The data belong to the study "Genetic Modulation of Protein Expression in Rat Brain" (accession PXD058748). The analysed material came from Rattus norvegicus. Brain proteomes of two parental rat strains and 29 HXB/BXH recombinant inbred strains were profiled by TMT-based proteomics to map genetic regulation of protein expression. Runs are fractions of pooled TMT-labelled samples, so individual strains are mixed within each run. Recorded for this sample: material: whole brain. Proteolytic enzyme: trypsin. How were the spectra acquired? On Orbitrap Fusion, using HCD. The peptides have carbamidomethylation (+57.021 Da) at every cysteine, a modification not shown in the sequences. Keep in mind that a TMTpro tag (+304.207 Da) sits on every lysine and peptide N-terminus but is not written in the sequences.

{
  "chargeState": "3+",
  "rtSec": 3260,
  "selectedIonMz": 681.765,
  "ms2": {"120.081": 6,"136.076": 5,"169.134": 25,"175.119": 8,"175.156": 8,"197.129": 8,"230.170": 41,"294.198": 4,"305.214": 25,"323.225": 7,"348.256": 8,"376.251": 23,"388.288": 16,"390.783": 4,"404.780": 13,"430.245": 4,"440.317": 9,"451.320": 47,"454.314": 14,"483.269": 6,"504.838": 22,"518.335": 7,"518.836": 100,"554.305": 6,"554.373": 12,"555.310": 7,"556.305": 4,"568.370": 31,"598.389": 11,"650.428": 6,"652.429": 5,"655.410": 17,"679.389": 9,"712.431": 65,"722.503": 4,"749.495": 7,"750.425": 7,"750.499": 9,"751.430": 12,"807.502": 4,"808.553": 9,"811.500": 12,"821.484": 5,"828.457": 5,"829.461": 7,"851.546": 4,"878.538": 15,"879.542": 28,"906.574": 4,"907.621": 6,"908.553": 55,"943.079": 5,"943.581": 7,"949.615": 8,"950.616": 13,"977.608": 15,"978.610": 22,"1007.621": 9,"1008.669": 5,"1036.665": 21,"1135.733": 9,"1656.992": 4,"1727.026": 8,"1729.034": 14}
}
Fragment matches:
m/z 120.081: Imm-F
m/z 169.134: internal VP-28
m/z 197.129: internal VP
m/z 305.214: intact tag
m/z 348.256: a1
m/z 376.251: b1
m/z 404.780: b2^2
m/z 451.320: y1
m/z 454.314: b3^2
m/z 518.836: b4^2
m/z 568.370: b5^2
m/z 598.389: y2
m/z 655.410: y3
m/z 712.431: y4
m/z 808.553: b2
m/z 811.500: y5
m/z 907.621: b3
m/z 908.553: y6
m/z 1007.621: y7
m/z 1008.669: a4
m/z 1036.665: b4
m/z 1135.733: b5
Rank 1: AKVEVPVGGFK 99%
Calculated monoisotopic mass: 2042.2710 Da
Neutral mass: 2042.273 Da